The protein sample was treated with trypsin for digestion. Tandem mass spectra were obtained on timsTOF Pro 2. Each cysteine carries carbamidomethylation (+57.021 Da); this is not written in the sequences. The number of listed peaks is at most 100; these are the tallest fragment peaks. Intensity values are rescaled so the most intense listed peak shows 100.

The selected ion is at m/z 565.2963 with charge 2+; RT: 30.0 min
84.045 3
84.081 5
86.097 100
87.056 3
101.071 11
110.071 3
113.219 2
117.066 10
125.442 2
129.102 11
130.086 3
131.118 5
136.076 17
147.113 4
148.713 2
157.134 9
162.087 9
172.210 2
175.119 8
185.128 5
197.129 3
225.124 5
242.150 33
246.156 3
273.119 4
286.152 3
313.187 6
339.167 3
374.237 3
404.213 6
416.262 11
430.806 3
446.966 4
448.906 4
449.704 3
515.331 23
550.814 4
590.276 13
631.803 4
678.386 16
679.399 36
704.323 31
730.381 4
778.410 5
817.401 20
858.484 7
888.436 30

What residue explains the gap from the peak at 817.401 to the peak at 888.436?
A gap of 71.035 fits alanine (A), residue mass 71.037.

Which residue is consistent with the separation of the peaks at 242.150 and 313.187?
It works out to 71.037, which fits alanine (A) (residue mass 71.037).

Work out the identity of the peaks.
147.113: y1 +K, 404.213: y4 +DAA, 590.276: y6 +AD, 704.323: y7 +N, 817.401: y8 +L, 888.436: y9 +A, 242.150: b3 +GAI, 313.187: b4 +A, 129.102: y1-H2O, 130.086: y1-NH3, 101.071: a2, 157.134: AI-CO internal, 185.128: AI internal, 84.081: imm K-NH3, 86.097: imm L/I, 87.056: imm N

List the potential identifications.
GAIALNADDAAK (99%)

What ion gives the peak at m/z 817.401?
mz=817.401; ion=y8; description=the last 8 residues (LNADDAAK), charge 1+